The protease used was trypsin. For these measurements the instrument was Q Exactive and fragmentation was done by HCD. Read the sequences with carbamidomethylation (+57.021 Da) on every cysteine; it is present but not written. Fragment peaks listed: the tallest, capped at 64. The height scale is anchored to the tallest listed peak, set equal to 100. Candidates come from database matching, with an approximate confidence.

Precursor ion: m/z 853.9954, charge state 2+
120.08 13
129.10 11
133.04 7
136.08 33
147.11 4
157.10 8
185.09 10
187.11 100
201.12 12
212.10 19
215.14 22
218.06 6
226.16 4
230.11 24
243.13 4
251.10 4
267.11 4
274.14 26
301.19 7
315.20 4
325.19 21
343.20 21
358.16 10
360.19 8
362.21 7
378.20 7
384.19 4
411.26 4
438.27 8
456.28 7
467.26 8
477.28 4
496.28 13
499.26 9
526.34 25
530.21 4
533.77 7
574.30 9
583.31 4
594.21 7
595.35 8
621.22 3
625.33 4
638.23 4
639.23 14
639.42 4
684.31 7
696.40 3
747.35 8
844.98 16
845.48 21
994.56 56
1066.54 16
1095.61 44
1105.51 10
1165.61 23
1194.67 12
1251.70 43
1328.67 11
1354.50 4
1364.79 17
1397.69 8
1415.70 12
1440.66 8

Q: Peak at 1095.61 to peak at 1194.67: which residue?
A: The residue mass of valine (V) is 99.07, which matches the gap of 99.06.

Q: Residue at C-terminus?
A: K, that is, lysine.

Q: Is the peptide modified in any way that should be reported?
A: No, there is none to report.

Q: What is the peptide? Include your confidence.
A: QTLLGVTPEELPKGPK
Match confidence: very strong, 99%

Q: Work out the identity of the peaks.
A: 129.10 y1-H2O; 147.11 y1; 157.10 int GV; 201.12 int VT; 212.10 b2-H2O; 215.14 int TL; 226.16 y2-H2O; 230.11 b2; 243.13 int EL; 301.19 y3; 315.20 a3; 325.19 b3-H2O; 343.20 b3; 438.27 b4-H2O; 456.28 b4; 496.28 b5-NH3; 526.34 y5; 595.35 b6-NH3; 639.42 y6; 696.40 b7-NH3; 844.98 p-H2O 2+; 845.48 p-NH3 2+; 994.56 y9; 1095.61 y10; 1194.67 y11; 1251.70 y12; 1364.79 y13

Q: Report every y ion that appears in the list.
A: y1, y3, y5, y6, y9, y10, y11, y12 and y13.

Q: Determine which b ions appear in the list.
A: b2, b3 and b4.

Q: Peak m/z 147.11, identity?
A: The m/z 147.11 peak is y1, meaning the last residue (K), charge 1+.